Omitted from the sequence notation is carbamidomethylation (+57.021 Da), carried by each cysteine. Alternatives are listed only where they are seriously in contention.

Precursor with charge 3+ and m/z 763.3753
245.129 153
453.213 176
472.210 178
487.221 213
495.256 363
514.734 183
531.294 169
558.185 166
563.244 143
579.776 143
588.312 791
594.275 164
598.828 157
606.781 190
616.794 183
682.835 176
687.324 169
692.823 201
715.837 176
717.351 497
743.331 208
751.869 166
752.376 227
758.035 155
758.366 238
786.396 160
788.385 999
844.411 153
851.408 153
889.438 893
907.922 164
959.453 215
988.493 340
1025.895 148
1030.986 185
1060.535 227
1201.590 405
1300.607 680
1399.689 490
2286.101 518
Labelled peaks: 531.294 = y5; 588.312 = y6 +G; 717.351 = y7 +E; 788.385 = y8 +A; 889.438 = y9 +T; 988.493 = y10 +V; 245.129 = b2 +PF; 579.776 = b10²⁺; 1300.607 = b12 +AA; 1399.689 = b13 +V; 786.396 = b15²⁺ +TA; 907.922 = b18²⁺ +EGG; 606.781 = b11-NH3²⁺
Suggested sequence: PFKPQNMSNNAAVTAEGGEIGR, 90%
PTMs: none; Molecular formula: C96H154N30O33S; Mass error: +1.1 ppm; Explained intensity: 50%; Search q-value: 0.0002; Order not fixed by the main ion series: P1-F2, K3-N10, E19-R22

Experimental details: The biological material was derived from Caulobacter vibrioides NA1000. Protease for the digest: trypsin. The mass spectrometer used for acquisition was timsTOF Pro.